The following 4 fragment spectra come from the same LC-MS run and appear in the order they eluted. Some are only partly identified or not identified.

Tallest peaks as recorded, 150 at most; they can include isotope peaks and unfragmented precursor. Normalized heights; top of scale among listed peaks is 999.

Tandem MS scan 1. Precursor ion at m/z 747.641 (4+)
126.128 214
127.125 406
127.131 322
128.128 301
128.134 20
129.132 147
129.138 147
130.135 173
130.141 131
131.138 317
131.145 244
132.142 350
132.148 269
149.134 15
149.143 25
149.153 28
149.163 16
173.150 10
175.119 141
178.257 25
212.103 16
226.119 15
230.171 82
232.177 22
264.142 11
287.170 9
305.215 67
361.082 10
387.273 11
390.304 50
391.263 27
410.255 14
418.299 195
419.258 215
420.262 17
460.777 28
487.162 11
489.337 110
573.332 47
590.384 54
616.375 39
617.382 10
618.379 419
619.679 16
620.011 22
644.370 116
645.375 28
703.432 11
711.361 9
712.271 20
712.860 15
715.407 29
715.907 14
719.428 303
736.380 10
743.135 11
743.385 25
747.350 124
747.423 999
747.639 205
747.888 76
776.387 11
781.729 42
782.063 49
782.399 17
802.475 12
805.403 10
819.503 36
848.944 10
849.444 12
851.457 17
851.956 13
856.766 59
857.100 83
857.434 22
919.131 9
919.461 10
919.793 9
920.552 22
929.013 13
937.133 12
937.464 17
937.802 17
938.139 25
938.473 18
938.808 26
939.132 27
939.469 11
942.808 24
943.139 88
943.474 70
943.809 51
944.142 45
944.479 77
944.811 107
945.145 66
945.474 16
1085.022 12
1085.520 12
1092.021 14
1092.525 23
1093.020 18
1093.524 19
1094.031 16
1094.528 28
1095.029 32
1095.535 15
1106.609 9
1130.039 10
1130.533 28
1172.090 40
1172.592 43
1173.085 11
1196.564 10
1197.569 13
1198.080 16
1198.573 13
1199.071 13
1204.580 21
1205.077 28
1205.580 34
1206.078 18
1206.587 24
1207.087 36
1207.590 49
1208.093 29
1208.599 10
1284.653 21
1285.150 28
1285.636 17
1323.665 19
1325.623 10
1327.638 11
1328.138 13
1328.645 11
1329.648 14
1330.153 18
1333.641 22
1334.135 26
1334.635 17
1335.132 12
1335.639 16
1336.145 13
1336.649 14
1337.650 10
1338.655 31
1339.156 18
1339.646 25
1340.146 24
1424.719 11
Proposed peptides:
  [TMTpro]-NPGAPNC[Carbamidomethyl]DK[TMTpro]TGC[Carbamidomethyl]GETPK[TMTpro]N[Deamidated]R via the M+1 peak | 45%
Fragment annotation: 127.125 is tag reporter; 132.142 is tag reporter; 127.131 is tag reporter; 131.138 is tag reporter; 128.128 is tag reporter; 132.148 is tag reporter; 131.145 is tag reporter; 419.258 is b1; 126.128 is tag reporter; 130.135 is tag reporter; 129.138 is tag reporter; 129.132 is tag reporter; 175.119 is y1; 130.141 is tag reporter; 644.370 is b4; 857.100 is y18³⁺ 13C; 305.215 is tag ion; 856.766 is y18³⁺; 782.063 is y15³⁺ 13C; 573.332 is b3; 1172.592 is y15²⁺ 13C; 781.729 is y15³⁺; 1172.090 is y15²⁺; 616.375 is a4; 819.503 is y4; 460.777 is y5²⁺; 1130.533 is b8; 645.375 is b4 13C; 1285.150 is y18²⁺ 13C; 391.263 is a1; 743.385 is parent-NH3⁴⁺ 13C; 620.011 is y11³⁺ 13C; 857.434 is y18³⁺ 13C2; 920.552 is y5; 1284.653 is y18²⁺; 128.134 is tag reporter; 1323.665 is y9; 782.399 is y15³⁺ 13C2; 420.262 is b1 13C; 619.679 is y11³⁺; 226.119 is internal-PGA; 712.860 is y10²⁺; 410.255 is y4²⁺; 929.013 is y11²⁺; 802.475 is y4-NH3; 743.135 is parent-NH3⁴⁺; 487.162 is internal-PNC[Carbamidomethyl]D; 1173.085 is y15²⁺ 13C2; 1424.719 is y10; 805.403 is y16³⁺; 617.382 is a4 13C; 919.461 is internal-PNC[Carbamidomethyl]DK[TMTpro]; 1106.609 is y7; 711.361 is y13³⁺

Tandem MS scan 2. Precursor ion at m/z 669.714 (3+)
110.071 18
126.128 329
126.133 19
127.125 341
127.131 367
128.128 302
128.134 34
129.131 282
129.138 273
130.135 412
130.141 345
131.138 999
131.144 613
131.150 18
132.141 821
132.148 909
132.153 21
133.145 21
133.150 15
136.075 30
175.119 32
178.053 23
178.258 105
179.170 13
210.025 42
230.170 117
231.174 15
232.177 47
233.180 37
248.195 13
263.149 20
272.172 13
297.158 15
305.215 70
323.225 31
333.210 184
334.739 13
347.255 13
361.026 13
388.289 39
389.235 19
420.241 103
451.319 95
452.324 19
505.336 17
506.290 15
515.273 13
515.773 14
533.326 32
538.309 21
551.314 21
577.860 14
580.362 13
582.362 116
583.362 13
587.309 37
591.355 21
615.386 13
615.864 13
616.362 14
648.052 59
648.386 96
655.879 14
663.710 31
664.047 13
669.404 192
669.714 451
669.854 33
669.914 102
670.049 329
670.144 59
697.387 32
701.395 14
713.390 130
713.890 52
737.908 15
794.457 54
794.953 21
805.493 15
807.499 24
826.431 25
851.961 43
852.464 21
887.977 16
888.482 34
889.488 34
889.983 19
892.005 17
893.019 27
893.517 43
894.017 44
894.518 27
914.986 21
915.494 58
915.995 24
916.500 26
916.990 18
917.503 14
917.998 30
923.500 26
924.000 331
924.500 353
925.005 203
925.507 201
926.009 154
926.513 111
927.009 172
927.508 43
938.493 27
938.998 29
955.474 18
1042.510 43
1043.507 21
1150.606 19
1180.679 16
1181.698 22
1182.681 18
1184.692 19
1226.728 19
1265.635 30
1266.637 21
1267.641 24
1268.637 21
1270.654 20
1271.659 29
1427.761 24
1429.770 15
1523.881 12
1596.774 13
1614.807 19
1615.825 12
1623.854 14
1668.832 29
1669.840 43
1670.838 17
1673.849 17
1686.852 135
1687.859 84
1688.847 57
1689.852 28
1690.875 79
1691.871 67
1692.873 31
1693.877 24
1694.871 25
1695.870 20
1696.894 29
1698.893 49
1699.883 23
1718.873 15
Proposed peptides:
  [TMTpro]-N[Deamidated]LK[TMTpro]SEEDMK[TMTpro] | 99%
Fragment annotation: 131.138 is tag reporter; 132.148 is tag reporter; 132.141 is tag reporter; 131.144 is tag reporter; 669.714 is parent³⁺; 130.135 is tag reporter; 127.131 is tag reporter; 130.141 is tag reporter; 127.125 is tag reporter; 670.049 is parent³⁺ 13C; 126.128 is tag reporter; 128.128 is tag reporter; 129.131 is tag reporter; 129.138 is tag reporter; 713.390 is b7²⁺; 582.362 is y2; 420.241 is b1; 451.319 is y1; 305.215 is tag ion; 794.457 is y8²⁺; 713.890 is b7²⁺ 13C; 1042.510 is y6; 128.134 is tag reporter; 533.326 is b2; 697.387 is y3; 663.710 is parent-H2O³⁺; 826.431 is y4; 1181.698 is b5; 1043.507 is y6 13C; 132.153 is tag reporter; 794.953 is y8²⁺ 13C; 591.355 is b5²⁺; 133.145 is tag reporter; 452.324 is y1 13C; 126.133 is tag reporter; 131.150 is tag reporter; 955.474 is y5; 505.336 is a2; 737.908 is y7²⁺; 133.150 is tag reporter; 655.879 is b6²⁺; 583.362 is y2 13C; 664.047 is parent-H2O³⁺ 13C

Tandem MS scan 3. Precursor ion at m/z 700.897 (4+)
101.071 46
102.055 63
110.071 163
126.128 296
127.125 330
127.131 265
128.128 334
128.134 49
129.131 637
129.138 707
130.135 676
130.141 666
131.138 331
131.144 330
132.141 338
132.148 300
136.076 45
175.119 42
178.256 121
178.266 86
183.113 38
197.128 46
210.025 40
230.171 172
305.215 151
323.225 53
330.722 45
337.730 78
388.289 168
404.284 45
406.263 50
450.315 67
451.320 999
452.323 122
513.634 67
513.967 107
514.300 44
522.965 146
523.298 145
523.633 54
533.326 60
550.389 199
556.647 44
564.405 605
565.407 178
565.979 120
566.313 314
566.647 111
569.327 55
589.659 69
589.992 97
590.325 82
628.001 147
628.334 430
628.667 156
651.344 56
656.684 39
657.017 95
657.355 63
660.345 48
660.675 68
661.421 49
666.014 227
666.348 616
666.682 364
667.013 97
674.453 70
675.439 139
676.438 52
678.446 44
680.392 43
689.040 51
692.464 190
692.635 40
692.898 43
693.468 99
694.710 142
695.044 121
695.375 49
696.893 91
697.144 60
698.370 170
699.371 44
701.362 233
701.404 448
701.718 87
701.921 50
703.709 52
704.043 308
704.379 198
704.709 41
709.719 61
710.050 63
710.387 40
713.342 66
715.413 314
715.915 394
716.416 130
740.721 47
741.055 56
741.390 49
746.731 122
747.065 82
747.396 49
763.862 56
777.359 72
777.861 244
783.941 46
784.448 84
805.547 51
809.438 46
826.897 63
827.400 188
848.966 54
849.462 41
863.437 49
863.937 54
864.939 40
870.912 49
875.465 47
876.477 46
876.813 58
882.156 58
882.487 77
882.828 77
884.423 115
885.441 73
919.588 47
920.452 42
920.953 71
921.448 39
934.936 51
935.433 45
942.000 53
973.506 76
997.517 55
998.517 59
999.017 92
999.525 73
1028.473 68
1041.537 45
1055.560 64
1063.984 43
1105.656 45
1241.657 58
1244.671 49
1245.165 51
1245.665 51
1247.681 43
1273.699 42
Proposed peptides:
  [TMTpro]-TYEEGLK[TMTpro]HEAN[Deamidated]NLQLK[TMTpro] | 80%
  [TMTpro]-TYEEGLK[TMTpro]HEANN[Deamidated]LQLK[TMTpro] | 15%
Fragment annotation for the leading candidate: 451.320 is y1; 129.138 is tag reporter; 130.135 is tag reporter; 130.141 is tag reporter; 129.131 is tag reporter; 564.405 is y2; 715.915 is b7²⁺ 13C; 132.141 is tag reporter; 128.128 is tag reporter; 131.138 is tag reporter; 131.144 is tag reporter; 127.125 is tag reporter; 715.413 is b7²⁺; 132.148 is tag reporter; 126.128 is tag reporter; 127.131 is tag reporter; 666.014 is b12³⁺; 692.464 is y3; 565.407 is y2 13C; 698.370 is b3; 110.071 is Imm-H; 305.215 is tag ion; 628.001 is b11³⁺; 522.965 is b8³⁺; 523.298 is b8³⁺ 13C; 675.439 is y3-NH3; 716.416 is b7²⁺ 13C2; 452.323 is y1 13C; 565.979 is b9³⁺; 693.468 is y3 13C; 589.992 is b10³⁺ 13C; 999.017 is b12²⁺ 13C; 784.448 is b8²⁺ 13C; 590.325 is b10³⁺ 13C2; 999.525 is b12²⁺ 13C2; 674.453 is y3-H2O; 589.659 is b10³⁺; 102.055 is Imm-E; 998.517 is b12²⁺; 569.327 is b2; 997.517 is b6; 523.633 is b8³⁺ 13C2; 676.438 is y3-NH3 13C; 703.709 is b13³⁺; 805.547 is y4; 406.263 is b1; 128.134 is tag reporter; 875.465 is b10-NH3²⁺; 919.588 is y5; 101.071 is Imm-Q; 783.941 is b8²⁺; 136.076 is Imm-Y; 1105.656 is y7; 699.371 is b3 13C

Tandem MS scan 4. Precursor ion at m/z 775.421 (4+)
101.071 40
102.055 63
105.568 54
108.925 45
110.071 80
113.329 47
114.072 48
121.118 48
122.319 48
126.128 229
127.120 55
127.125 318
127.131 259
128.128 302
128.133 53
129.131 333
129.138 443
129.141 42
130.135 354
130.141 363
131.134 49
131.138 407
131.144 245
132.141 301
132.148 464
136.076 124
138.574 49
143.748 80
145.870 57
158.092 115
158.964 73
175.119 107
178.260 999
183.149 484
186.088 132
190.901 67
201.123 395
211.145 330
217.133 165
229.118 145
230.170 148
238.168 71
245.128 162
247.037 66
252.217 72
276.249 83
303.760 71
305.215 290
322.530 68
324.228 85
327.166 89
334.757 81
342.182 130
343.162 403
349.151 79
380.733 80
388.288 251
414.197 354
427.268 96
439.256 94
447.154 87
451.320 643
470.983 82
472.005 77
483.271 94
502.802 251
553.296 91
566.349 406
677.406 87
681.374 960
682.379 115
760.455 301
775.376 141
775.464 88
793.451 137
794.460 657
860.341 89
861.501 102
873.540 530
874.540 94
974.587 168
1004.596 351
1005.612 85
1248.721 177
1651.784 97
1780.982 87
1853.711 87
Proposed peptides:
  DINAYNGETPTEK[TMTpro]LPFPIIDDK[TMTpro] | 90%
Fragment annotation: 681.374 is y3; 794.460 is y4; 451.320 is y1; 873.540 is internal-PTEK[TMTpro]L; 183.149 is internal-LP-CO; 132.148 is tag reporter; 129.138 is tag reporter; 131.138 is tag reporter; 566.349 is y2; 343.162 is b3; 201.123 is a2; 130.141 is tag reporter; 130.135 is tag reporter; 414.197 is b4; 1004.596 is y6; 129.131 is tag reporter; 211.145 is internal-LP; 127.125 is tag reporter; 128.128 is tag reporter; 132.141 is tag reporter; 760.455 is internal-PTEK[TMTpro]; 305.215 is tag ion; 127.131 is tag reporter; 502.802 is y6²⁺; 131.144 is tag reporter; 126.128 is tag reporter; 1248.721 is y8; 217.133 is internal-PF-CO; 245.128 is internal-PF; 229.118 is b2; 186.088 is internal-NA; 342.182 is internal-PFP; 136.076 is Imm-Y; 158.092 is internal-NA-CO; 682.379 is y3 13C; 874.540 is internal-PTEK[TMTpro]L 13C; 439.256 is internal-PIID; 860.341 is b8-NH3; 324.228 is internal-PII; 349.151 is internal-NAY; 102.055 is Imm-E; 127.120 is tag reporter; 128.133 is tag reporter; 131.134 is tag reporter; 129.141 is tag reporter

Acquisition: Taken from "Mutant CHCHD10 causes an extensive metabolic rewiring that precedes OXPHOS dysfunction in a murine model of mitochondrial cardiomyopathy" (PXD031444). The material is from Mus musculus. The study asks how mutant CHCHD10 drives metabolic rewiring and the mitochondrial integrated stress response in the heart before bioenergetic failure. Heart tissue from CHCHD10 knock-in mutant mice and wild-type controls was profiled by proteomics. Sample conditions: material: heart. Cleavage enzyme: trypsin. Acquisition details: instrument Orbitrap Fusion Lumos, fragmentation HCD.